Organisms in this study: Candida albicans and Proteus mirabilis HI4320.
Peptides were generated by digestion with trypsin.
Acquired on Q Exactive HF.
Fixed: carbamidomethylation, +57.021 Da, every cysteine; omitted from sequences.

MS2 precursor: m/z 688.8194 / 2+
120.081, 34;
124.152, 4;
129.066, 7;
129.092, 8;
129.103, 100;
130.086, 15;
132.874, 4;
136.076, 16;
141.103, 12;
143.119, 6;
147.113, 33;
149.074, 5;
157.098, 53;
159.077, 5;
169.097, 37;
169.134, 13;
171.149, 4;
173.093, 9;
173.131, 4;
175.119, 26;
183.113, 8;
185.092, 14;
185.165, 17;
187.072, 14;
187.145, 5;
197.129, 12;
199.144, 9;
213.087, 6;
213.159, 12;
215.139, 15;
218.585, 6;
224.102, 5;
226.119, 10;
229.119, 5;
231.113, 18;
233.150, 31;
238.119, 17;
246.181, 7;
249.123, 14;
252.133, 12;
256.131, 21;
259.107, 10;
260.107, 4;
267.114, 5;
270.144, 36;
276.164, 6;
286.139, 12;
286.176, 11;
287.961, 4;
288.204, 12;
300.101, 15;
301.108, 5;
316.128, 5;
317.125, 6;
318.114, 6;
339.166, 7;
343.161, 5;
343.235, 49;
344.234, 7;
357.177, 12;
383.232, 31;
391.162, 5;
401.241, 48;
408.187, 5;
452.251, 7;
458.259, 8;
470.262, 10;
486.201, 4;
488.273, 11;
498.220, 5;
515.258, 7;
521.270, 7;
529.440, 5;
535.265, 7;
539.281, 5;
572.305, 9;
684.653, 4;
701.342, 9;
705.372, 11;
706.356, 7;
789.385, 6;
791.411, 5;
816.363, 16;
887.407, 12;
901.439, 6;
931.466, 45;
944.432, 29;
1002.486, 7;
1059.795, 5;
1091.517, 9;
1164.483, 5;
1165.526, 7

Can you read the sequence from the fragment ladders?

The precursor has m/z 688.8194 and charge 2+, which gives a neutral mass of 1375.624 Da.

Beginning at water plus a proton (19.018), read the y ions from the C-terminus:
y1 147.113: +128.095 = K
y2 246.181: +99.068 = V
y3 343.235: +97.054 = P
y4 458.259: +115.024 = D
y5 572.305: +114.046 = N
y6 701.342: +129.037 = E
y7 816.363: +115.021 = D
y8 887.407: +71.044 = A
y9 944.432: +57.025 = G
y10 1091.517: +147.085 = F
The last y ion falls 285.11 short of MH+, which corresponds to an unread stretch

We read the b series from the N-terminus, starting from a proton (1.007):
b? 157.098: +156.091 = maybe R, or G + V; order not shown
b? 286.139: +129.041 = E

Result: {156.091}EFGADENDPVK, incomplete where a mass is shown.

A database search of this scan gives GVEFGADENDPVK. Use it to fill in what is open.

Gap 156.091 -> GV (156.090)
The peptide's calculated mass is 1375.626 Da.

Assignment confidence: 0.99
Marked peaks: immonium F 120.08 | a(2) 129.10 | y(1)-NH3 130.09 | y(1) 147.11 | b(2) 157.10 | y(2) 246.18 | b(3) 286.14 | y(3) 343.24 | FGAD internal 391.16 | y(4) 458.26 | y(5) 572.31 | y(6) 701.34 | y(7) 816.36 | y(8) 887.41 | y(9) 944.43 | y(10) 1091.52